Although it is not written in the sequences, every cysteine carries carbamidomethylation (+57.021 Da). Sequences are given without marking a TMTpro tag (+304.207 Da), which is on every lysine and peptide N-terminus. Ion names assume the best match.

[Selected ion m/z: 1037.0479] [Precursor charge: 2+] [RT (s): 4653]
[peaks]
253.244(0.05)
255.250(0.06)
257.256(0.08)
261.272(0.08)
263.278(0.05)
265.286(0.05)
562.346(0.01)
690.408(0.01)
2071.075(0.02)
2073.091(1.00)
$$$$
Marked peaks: 562.346 b3 +SAV, 690.408 b5 +GA, 2073.091 precursor
Peptide: SAVGAPQPSDQDTLVQR
Assignment confidence: low
Close rivals: none

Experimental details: The material is from Cricetulus griseus. Protein cleavage by trypsin. The peptides were measured on timsTOF Pro.